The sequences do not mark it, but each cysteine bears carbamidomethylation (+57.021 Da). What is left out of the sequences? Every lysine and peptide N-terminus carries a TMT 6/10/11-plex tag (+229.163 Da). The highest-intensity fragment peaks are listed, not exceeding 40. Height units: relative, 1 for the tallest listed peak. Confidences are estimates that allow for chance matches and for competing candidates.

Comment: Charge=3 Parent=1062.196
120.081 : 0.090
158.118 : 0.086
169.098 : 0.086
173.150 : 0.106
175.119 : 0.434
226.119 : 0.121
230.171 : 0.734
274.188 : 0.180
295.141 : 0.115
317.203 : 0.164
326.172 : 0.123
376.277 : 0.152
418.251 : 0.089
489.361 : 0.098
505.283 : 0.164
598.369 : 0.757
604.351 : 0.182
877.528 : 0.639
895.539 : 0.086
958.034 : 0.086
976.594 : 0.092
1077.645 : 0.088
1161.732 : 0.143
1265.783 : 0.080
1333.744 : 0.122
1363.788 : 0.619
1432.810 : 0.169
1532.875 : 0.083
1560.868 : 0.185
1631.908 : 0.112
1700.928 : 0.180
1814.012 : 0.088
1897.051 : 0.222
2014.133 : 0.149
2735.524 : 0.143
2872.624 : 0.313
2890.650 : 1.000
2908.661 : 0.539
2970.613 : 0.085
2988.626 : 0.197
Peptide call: STSVLSKSDS[Phospho]QAS[Phospho]LTVPLS[Phospho]PQVVR, probability 85%
Theoretical neutral mass: 3183.5636 Da
Share of listed intensity explained: 54%
Bonds covered: 9 of 23
Order taken from the database: L5-K7, S8-D9, S10-S19, P20-V22
Marked peaks:
ion	m/z
y1 +R	175.119
y2 +V	274.188
y5 +PQV	598.369
b1 +S	317.203
b2 +T	418.251
b3 +S	505.283
b4 +V	604.351
b7 +LSK	1161.732
b9 +SD	1363.788
y8-H3PO4	877.528
y9-H3PO4	976.594
y10-H3PO4	1077.645
b10-H3PO4	1432.810
b11-H3PO4	1560.868
b12-H3PO4	1631.908
internal-PQ	226.119
tag ion	230.171

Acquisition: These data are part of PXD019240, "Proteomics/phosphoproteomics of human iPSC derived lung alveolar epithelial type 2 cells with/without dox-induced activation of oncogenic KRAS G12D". The sample originates from Homo sapiens. The sample: strain: iPSC line with NKX2-1 GFP and SFTPC tdTomato reporters; material: iPSC-derived alveolar epithelial type 2 cells; genotype: doxycycline-inducible KRAS G12D in AAVS1; extract: phosphopeptide enrichment; tmt mix: doxycycline vs vehicle. The peptides come from proteins digested with trypsin. Which instrument? Q Exactive HF-X. Charge deconvolution was applied to those fragments whose charge was readable.